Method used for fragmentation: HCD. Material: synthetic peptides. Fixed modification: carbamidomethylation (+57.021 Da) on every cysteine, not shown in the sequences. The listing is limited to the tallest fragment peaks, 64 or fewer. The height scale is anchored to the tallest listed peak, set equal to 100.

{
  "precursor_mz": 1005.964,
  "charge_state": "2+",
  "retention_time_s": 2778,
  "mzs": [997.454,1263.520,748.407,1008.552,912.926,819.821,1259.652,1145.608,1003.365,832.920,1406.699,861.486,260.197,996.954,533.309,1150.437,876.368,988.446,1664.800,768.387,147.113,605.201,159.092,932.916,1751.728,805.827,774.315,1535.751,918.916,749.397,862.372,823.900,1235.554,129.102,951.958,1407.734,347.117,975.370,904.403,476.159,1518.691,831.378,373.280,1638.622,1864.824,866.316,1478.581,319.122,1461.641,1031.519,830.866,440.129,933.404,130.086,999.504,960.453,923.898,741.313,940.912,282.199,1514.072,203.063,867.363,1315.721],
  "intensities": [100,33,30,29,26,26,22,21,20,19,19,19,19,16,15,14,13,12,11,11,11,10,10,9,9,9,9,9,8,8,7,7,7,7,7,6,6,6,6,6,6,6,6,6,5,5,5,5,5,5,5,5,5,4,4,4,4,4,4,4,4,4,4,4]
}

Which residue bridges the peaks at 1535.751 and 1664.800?
Observed difference: 129.049. Matching residue: glutamate (E). Residue mass: 129.043.

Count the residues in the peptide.
A total of 15 residues.

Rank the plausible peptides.
WCEEFNHFISQCLIK
Match probability: 0.99

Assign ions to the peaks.
997.45 prec-NH3 2+; 1263.52 b9; 748.41 y6; 1008.55 y8; 912.93 y14 2+; 819.82 b12 2+; 1259.65 y10; 1145.61 y9; 1003.37 b7; 861.49 y7; 260.20 y2; 996.95 prec-H2O 2+; 533.31 y4; 1150.44 b8; 876.37 b13 2+; 1664.80 y13; 768.39 y12 2+; 147.11 y1; 605.20 b4; 159.09 immonium W; 932.92 b14 2+; 1751.73 b13; 1535.75 y12; 823.90 y13-H2O 2+; 129.10 y1-H2O; 347.12 b2; 975.37 a7; 904.40 y14-NH3 2+; 476.16 b3; 373.28 y3; 1638.62 b12; 1864.82 b14; 866.32 b6; 319.12 a2; 130.09 y1-NH3; 923.90 b14-H2O 2+; 867.36 b13-H2O 2+